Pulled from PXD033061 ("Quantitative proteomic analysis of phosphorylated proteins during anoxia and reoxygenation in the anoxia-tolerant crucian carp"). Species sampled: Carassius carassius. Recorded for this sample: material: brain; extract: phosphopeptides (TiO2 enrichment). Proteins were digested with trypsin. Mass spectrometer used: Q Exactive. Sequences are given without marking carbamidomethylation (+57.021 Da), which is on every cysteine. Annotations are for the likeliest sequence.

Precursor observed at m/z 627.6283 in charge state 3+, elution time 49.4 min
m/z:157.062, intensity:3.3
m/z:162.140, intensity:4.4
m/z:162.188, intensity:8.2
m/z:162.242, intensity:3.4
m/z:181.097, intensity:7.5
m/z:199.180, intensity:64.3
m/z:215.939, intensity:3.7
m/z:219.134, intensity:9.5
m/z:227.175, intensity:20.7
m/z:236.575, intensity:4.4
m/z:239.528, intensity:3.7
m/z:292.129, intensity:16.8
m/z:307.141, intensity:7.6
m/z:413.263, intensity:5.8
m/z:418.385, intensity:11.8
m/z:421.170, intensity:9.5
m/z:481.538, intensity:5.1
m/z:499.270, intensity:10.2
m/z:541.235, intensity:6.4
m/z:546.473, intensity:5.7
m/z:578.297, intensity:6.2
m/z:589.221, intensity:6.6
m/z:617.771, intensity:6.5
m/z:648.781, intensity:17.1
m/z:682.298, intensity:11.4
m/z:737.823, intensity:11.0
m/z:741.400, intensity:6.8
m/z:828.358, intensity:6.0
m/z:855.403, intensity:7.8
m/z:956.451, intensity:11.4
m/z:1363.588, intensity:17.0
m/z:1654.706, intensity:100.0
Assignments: 199.180 a2 | 227.175 b2 | 292.129 YQ internal | 307.141 y2 | 421.170 YQE internal | 541.235 y4 | 617.771 y10++ | 682.298 y11++ | 737.823 y12-NH3++ | 855.403 y7 | 956.451 y8 | 1363.588 y11 | 1654.706 y13
Likeliest peptide: LIYQEYDTGKEAYCK 0.99
Chemical formula: C84H125N19O28S | Monoisotopic mass: 1879.8662 Da | Error: -1.7 ppm | Explained intensity: 69% | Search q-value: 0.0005 | Protein: Glutathione S-transferase (LOC113047821, A0A6P6JYM4) | Residues: 107-121 | Precursor neutral mass: 1879.863 Da